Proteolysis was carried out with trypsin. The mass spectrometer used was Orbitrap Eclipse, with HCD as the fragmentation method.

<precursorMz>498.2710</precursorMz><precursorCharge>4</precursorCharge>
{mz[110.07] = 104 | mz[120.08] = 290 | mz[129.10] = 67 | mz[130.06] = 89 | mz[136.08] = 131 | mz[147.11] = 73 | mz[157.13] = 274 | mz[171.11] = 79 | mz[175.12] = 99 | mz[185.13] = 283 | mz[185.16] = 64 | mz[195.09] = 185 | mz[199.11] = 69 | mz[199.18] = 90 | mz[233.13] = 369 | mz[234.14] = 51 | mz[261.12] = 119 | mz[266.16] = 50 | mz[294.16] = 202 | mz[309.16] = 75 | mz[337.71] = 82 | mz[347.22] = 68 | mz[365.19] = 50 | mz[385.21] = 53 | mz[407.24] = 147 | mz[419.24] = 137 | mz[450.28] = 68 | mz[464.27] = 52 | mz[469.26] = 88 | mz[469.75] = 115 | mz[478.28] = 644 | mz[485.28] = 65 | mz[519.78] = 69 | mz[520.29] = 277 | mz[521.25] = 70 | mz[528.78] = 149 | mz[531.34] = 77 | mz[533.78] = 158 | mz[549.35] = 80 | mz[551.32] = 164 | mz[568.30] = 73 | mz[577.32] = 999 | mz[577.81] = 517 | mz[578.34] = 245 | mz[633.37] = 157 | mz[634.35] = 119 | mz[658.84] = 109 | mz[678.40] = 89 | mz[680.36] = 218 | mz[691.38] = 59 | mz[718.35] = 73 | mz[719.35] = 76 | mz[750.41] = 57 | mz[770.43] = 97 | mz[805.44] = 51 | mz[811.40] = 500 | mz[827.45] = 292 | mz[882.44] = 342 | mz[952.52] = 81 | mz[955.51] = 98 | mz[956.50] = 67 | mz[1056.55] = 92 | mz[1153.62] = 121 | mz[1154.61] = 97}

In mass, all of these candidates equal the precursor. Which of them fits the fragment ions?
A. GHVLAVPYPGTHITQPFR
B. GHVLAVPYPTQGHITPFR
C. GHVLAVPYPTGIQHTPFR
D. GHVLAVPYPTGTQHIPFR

B; GHVLAVPYPTQGHITPFR. Ion matches (b and y): 12 for A, 17 for B, 14 for C and 13 for D.

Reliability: 99%
Matched peaks:
175.12 → y1
419.24 → y3
520.29 → y4
633.37 → y5
770.43 → y6
827.45 → y7
955.51 → y8
1056.55 → y9
528.78 → y9^2
1153.62 → y10
385.21 → y10^3
658.84 → y11^2
195.09 → b2
294.16 → b3
407.24 → b4
478.28 → b5
337.71 → b7^2
469.26 → y8-H2O^2
469.75 → y8-NH3^2
519.78 → y9-H2O^2
568.30 → y10-H2O^2
266.16 → a3
450.28 → a5
521.25 → int PTQGH
110.07 → immonium H
120.08 → immonium F
136.08 → immonium Y